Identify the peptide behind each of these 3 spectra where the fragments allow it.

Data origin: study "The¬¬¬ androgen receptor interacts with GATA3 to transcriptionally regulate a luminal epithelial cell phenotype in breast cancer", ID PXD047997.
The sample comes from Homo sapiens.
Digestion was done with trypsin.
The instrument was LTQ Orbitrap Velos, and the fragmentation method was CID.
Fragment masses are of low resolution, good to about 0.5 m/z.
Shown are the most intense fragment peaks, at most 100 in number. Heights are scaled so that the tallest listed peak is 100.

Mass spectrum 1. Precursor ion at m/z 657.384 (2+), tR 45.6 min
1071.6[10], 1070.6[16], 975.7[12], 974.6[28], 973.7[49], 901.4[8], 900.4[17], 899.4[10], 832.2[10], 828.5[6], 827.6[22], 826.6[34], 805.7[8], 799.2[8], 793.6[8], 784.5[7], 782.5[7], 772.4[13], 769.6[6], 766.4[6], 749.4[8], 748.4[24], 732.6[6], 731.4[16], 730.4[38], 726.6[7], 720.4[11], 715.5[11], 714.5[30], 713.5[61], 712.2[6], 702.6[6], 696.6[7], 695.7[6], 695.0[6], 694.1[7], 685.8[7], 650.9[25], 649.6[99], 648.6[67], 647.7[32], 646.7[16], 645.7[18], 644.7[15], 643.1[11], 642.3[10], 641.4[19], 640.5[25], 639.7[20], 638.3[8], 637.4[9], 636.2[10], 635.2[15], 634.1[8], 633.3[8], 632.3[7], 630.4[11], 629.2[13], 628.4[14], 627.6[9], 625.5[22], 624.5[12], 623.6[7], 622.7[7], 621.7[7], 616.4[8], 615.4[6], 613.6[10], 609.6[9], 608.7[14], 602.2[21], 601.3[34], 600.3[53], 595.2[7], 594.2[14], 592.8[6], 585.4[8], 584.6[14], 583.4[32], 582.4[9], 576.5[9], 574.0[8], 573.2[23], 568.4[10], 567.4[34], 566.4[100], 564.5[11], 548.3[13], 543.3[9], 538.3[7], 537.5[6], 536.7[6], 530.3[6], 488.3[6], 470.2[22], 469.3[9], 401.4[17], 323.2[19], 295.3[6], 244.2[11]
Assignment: KLVAMGIPESLR
How sure: probable
Other possibilities: none close
Bonds covered: 4 of 11
Taxon: Homo sapiens
Residues the ladder does not order: K1-V3, A4-M5, P8-R12
Marked peaks:
323.2 → b3-H2O+
543.3 → b5+
582.4 → b6-H2O+
583.4 → b6-NH3+ or y5-H2O+
600.3 → b6+
648.6 → p-H2O++
713.5 → b7+
714.5 → y6+
715.5 → y6+ iso1
793.6 → b8-NH3+
973.7 → y9+
974.6 → y9+ iso1

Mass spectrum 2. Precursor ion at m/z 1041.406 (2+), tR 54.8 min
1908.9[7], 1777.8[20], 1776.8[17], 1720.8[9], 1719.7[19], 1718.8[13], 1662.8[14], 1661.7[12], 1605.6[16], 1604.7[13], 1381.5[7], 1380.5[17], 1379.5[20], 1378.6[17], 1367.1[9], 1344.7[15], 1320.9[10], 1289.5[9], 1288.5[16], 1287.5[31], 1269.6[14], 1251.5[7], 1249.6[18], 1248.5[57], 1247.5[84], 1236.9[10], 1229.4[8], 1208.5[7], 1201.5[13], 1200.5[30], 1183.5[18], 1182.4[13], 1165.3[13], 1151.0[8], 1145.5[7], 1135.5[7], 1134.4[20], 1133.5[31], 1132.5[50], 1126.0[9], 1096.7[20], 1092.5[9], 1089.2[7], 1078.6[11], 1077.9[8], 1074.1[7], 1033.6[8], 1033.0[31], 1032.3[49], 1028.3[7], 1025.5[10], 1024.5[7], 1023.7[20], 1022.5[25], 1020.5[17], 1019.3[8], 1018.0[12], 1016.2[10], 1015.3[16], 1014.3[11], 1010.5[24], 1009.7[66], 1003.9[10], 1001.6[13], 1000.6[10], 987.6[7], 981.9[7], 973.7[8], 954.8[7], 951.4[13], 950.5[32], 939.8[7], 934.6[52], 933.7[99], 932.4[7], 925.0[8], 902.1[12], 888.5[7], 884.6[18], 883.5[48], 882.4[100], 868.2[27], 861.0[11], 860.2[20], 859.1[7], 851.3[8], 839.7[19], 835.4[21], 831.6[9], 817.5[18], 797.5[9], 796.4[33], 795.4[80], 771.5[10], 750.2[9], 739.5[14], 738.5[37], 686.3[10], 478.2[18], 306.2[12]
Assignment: SEM[Oxidation]GPWMDSYSGPYGDMR
How sure: secure
Other possibilities: none close
Bonds covered: 11 of 17
Taxon: Homo sapiens
Residues the ladder does not order: S1-E2, P5-W6, S9-Y10, P13-Y14, G15-D16, M17-R18
Marked peaks:
306.2 → y2+
478.2 → y4+
686.3 → b6-H2O+
738.5 → y6+
739.5 → y6+ iso1
795.4 → y7+
796.4 → y7+ iso1
817.5 → b7-H2O+
831.6 → y14++
835.4 → b7+
860.2 → y15++
882.4 → y8+
883.5 → y8+ iso1
932.4 → b8-H2O+
933.7 → y16++
950.5 → b8+
951.4 → b8+ iso1
1032.3 → p-H2O++
1132.5 → y10+
1133.5 → y10+ iso1
1182.4 → b10-H2O+
1200.5 → b10+
1201.5 → b10+ iso1
1229.4 → y11-H2O+
1247.5 → y11+
1248.5 → y11+ iso1
1269.6 → b11-H2O+
1287.5 → b11+
1288.5 → b11+ iso1
1344.7 → b12+
1378.6 → y12+
1604.7 → b14+
1605.6 → b14+ iso1
1661.7 → y14+ or b15+
1718.8 → y15+
1776.8 → b16+
1777.8 → b16+ iso1

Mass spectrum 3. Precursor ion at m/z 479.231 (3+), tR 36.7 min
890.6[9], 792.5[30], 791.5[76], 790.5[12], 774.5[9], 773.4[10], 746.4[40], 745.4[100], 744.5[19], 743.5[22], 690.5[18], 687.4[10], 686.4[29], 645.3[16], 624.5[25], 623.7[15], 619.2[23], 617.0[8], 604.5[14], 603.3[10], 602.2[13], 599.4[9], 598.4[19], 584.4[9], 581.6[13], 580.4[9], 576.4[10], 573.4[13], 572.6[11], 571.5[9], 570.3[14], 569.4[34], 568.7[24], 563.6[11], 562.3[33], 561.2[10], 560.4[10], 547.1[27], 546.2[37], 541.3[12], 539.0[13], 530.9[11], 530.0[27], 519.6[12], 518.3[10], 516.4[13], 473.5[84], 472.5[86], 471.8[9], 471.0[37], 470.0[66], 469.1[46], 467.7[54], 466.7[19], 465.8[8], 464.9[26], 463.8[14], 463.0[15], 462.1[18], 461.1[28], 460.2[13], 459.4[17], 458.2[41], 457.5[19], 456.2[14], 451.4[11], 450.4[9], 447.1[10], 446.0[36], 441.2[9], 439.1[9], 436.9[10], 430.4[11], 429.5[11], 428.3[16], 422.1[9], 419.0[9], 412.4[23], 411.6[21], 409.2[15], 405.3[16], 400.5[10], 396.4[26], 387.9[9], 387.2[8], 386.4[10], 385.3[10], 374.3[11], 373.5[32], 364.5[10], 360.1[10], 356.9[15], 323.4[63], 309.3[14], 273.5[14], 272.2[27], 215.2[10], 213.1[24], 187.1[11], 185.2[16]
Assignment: DDGSNRTSLIDSR
How sure: favoured
Other possibilities: none close
Marked peaks:
323.4 → b6++
373.5 → b7++
396.4 → y7++
645.3 → b6+
690.5 → y6+
791.5 → y7+
792.5 → y7+ iso1